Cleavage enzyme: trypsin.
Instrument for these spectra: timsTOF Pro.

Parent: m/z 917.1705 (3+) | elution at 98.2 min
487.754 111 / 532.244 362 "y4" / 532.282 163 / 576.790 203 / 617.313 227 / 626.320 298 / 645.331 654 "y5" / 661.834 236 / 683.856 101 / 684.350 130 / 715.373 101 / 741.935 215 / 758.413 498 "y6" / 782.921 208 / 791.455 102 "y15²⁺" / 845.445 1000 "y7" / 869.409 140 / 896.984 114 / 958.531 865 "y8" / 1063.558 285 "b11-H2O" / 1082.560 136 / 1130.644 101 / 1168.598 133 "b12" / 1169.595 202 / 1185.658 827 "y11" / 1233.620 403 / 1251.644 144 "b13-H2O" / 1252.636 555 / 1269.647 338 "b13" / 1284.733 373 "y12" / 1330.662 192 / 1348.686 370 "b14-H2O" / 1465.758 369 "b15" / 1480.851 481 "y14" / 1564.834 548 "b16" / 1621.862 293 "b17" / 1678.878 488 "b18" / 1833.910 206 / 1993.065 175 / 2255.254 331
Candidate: VPVPWVSGTSASTPVVGGILSLINDQR
Probability: 90%
Other candidates: none close
Modified residues: none; Bond coverage: 11 of 26; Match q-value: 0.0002; Stretches of unproven order: V1-S12, P14-V15, N24-R27